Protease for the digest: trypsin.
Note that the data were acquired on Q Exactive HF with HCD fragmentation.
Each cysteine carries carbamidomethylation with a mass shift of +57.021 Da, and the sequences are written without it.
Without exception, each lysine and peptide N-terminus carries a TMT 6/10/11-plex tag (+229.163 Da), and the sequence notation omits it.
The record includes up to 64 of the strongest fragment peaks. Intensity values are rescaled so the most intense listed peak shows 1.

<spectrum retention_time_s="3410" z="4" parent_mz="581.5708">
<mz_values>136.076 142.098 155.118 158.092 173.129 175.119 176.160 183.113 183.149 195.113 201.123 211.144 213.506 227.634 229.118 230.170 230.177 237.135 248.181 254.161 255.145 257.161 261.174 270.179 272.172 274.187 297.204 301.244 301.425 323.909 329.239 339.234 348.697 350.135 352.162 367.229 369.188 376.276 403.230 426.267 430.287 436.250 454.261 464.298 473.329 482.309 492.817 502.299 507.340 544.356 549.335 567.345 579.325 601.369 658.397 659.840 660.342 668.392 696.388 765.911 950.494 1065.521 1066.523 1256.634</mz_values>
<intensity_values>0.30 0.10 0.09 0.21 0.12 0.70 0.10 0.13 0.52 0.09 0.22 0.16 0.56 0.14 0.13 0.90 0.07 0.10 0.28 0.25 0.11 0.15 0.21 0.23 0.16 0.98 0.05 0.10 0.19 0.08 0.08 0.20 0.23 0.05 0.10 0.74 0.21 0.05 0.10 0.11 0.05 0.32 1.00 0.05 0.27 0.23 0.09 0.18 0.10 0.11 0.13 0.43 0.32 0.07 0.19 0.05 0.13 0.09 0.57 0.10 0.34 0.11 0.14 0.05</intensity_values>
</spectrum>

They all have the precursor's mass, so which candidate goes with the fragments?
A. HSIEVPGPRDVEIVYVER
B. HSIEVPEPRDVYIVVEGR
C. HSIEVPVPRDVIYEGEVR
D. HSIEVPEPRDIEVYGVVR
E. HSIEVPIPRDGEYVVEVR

Choice E, HSIEVPIPRDGEYVVEVR.

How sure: 0.99
Explained peaks:
- Imm-Y, 136.076
- y1-NH3, 158.092
- internal SI-CO, 173.129
- y1, 175.119
- internal SI-H2O, 183.113
- internal PI-CO, 183.149
- internal SI, 201.123
- internal PI, 211.144
- b2 2+, 227.634
- internal EV, 229.118
- whole tag, 230.170
- internal PR, 254.161
- y2-NH3, 257.161
- y2, 274.187
- a1, 339.234
- b4 2+, 348.697
- internal GEY, 350.135
- b1, 367.229
- internal PRD, 369.188
- y3, 403.230
- a2, 426.267
- b2-H2O, 436.250
- b2, 454.261
- internal PIPR, 464.298
- y4, 502.299
- b3-H2O, 549.335
- b3, 567.345
- internal PIPRD, 579.325
- y5, 601.369
- y11 2+, 659.840
- a4, 668.392
- b4, 696.388
- y8, 950.494
- y9, 1065.521